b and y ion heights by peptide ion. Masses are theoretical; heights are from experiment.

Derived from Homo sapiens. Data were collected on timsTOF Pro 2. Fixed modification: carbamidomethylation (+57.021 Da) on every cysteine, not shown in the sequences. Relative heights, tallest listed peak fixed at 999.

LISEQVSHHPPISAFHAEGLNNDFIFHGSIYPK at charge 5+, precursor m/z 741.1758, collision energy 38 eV
m/z: 227.175 | I: 428 b2
m/z: 244.166 | I: 375 y2
m/z: 314.207 | I: 294 b3
m/z: 401.216 | I: 535 y7++
m/z: 407.229 | I: 544 y3
m/z: 474.751 | I: 392 y8++
m/z: 516.267 | I: 562 b9++
m/z: 531.293 | I: 232 y9++
m/z: 604.827 | I: 205 y10++
m/z: 607.345 | I: 196 y5
m/z: 613.320 | I: 384 b11++
m/z: 664.366 | I: 446 y6
m/z: 713.378 | I: 89 b13++
m/z: 719.362 | I: 999 y12++
m/z: 801.425 | I: 401 y7
m/z: 822.431 | I: 375 b15++
m/z: 861.436 | I: 464 y15++
m/z: 925.957 | I: 518 y16++
m/z: 926.479 | I: 428 b17++
m/z: 948.494 | I: 624 y8
m/z: 961.476 | I: 410 y17++
m/z: 1030.005 | I: 428 y18++
m/z: 1031.527 | I: 294 b9
m/z: 1061.578 | I: 339 y9
m/z: 1103.539 | I: 366 y19++

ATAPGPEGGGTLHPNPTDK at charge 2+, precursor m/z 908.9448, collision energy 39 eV
m/z: 460.240 | I: 999 y4
m/z: 574.283 | I: 916 y5
m/z: 624.299 | I: 708 b7
m/z: 671.336 | I: 999 y6
m/z: 795.363 | I: 229 b10
m/z: 1009.495 | I: 229 b12
m/z: 1193.591 | I: 208 y12

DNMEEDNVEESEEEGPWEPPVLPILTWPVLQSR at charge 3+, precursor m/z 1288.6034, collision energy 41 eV
m/z: 619.203 | I: 193 b5
m/z: 699.415 | I: 467 y6
m/z: 858.514 | I: 999 y15++
m/z: 986.542 | I: 741 y8
m/z: 1076.384 | I: 467 b9

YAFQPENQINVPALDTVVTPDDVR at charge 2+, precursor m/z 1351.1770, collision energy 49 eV
m/z: 274.187 | I: 391 y2
m/z: 389.214 | I: 237 y3
m/z: 510.235 | I: 330 b4
m/z: 601.294 | I: 474 y5
m/z: 607.287 | I: 144 b5
m/z: 702.342 | I: 999 y6
m/z: 801.410 | I: 237 y7
m/z: 850.373 | I: 299 b7
m/z: 978.432 | I: 113 b8
m/z: 1229.637 | I: 350 y11
m/z: 1304.627 | I: 278 b11
m/z: 1397.727 | I: 247 y13